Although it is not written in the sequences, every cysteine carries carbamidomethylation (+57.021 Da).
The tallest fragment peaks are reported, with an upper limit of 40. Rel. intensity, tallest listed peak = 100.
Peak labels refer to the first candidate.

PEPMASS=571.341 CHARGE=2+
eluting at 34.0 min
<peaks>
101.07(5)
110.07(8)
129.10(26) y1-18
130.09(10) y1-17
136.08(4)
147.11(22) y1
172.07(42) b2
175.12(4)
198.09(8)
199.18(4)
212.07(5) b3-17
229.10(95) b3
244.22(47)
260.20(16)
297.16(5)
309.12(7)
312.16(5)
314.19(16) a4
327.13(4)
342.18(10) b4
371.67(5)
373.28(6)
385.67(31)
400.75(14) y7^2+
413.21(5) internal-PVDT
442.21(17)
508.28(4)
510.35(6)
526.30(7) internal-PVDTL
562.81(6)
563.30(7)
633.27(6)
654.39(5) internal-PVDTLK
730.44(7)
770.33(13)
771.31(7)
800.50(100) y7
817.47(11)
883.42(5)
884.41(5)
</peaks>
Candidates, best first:
1. NGGIPVDTLKK (90%)
PTMs: none; Chemical formula: C50H88N14O16; Cleavages seen: 4 of 10; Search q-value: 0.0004; Species: Carnobacterium maltaromaticum; Neutral mass: 1140.667 Da; Order taken from the database: N1-G2, P5-K10

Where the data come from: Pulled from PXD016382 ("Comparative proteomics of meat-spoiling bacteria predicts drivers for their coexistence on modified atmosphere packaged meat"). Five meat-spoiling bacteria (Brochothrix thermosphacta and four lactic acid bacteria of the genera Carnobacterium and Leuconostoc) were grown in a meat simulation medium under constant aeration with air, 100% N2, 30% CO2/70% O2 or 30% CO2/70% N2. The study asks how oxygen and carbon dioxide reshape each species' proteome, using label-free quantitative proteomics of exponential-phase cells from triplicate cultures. For digestion, trypsin was used. The mass spectrometer used was Q Exactive HF-X, with HCD as the fragmentation method.